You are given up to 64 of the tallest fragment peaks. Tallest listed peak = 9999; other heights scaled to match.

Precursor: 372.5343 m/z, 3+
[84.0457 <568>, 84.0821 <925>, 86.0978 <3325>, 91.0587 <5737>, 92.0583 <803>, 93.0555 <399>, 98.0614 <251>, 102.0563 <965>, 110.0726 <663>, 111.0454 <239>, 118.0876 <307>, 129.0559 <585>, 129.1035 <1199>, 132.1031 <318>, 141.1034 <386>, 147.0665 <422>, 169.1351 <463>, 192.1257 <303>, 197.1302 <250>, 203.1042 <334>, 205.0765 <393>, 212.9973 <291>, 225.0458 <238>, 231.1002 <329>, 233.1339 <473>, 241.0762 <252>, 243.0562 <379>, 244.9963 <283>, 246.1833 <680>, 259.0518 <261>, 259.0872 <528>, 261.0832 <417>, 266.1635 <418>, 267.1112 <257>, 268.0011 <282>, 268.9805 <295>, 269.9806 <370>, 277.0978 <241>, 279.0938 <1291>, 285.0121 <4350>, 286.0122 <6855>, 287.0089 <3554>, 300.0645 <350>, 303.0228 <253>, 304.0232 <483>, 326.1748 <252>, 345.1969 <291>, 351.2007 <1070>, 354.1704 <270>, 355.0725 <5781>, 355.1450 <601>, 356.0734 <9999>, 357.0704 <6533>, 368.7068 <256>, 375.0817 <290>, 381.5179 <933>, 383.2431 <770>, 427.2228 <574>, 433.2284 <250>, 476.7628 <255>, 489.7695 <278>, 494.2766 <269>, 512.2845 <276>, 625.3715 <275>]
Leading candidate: M[Oxidation]LTEIEHKV - very likely
Modified residues: oxidation on M1
Precursor error: +10.6 ppm
Intensity explained: 17%
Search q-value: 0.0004
Taxon: Homo sapiens
Order not shown by the fragments: M1-E4
Identified fragments: 84.0457: Imm-E-H2O | 84.0821: Imm-K-NH3 | 86.0978: Imm-L/I | 102.0563: Imm-E | 110.0726: Imm-H | 118.0876: y1+ | 192.1257: y3++ | 197.1302: b2-CH4SO+ | 233.1339: a2+ | 246.1833: y2+ | 351.2007: p-CH4SO+++ | 368.7068: y6-H2O++ | 383.2431: y3+ | 427.2228: b4-CH4SO+ | 494.2766: y4-H2O+ | 512.2845: y4+ | 625.3715: y5+

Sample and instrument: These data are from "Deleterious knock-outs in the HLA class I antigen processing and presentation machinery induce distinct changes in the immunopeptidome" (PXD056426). Species sampled: Homo sapiens. The sample: strain: HAP1; material: cultured cells; extract: HLA class I immunopeptides (W6/32 immunoprecipitation). Digestion enzyme: none used. Acquisition details: instrument Q Exactive HF, fragmentation HCD.